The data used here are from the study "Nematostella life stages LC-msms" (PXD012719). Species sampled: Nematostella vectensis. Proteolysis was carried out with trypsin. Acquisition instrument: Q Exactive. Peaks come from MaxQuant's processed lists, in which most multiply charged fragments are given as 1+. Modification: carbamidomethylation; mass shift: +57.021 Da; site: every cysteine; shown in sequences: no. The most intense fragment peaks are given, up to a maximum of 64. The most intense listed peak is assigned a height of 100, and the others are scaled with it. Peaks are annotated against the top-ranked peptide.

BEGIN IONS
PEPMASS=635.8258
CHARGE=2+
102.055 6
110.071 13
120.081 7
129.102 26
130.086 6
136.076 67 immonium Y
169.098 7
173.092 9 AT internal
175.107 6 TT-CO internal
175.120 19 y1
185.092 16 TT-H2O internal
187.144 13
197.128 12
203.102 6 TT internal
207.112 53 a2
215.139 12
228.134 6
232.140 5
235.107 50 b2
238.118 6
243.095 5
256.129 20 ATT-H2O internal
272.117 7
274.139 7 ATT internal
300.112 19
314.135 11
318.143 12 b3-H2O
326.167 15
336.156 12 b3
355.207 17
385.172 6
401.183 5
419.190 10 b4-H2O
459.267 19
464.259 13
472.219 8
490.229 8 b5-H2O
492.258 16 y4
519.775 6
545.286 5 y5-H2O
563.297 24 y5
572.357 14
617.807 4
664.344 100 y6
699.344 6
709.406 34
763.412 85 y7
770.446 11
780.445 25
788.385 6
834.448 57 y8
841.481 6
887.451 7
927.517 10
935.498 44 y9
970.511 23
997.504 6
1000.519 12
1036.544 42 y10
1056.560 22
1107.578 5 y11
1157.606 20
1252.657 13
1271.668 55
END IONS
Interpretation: YATTAVTASVMR [0.99]
Calculated mass: 1269.6387 Da
Bond coverage: 9 of 11
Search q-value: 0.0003
Measured neutral mass: 1269.637 Da
Residues the ladder does not order: S9-M11